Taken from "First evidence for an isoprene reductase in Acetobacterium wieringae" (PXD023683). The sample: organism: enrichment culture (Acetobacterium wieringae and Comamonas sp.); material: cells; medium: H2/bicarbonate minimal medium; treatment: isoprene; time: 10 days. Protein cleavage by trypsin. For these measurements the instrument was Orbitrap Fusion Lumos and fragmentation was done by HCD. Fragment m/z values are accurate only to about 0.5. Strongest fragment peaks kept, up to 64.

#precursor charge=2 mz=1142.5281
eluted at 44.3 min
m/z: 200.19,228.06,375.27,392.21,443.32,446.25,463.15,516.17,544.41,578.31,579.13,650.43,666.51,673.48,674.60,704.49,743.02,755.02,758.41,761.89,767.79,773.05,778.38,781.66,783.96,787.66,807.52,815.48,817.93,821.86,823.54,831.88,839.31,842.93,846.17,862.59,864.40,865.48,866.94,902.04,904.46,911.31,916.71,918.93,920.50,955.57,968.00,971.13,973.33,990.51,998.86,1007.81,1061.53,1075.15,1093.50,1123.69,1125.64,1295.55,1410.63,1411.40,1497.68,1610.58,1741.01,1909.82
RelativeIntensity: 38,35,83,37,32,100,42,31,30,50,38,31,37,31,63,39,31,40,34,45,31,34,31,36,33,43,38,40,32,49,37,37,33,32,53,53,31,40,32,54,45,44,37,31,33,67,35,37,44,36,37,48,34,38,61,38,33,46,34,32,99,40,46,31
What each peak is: [(392.21, "y4"), (463.15, "y5"), (578.31, "y6"), (1093.50, "y11"), (1295.55, "y13"), (1410.63, "y14"), (1497.68, "y15"), (1610.58, "y16"), (1909.82, "y19"), (955.57, "y19^2"), (228.06, "b2"), (375.27, "b3"), (446.25, "b4"), (200.19, "a2")]
Potential peptides:
#1 NLFAVELSDAMSDAEIDAACAK (99%)
PTMs: none | Calculated mass: 2283.0399 Da | Precursor error: +0.8 ppm | Intensity explained: 29% | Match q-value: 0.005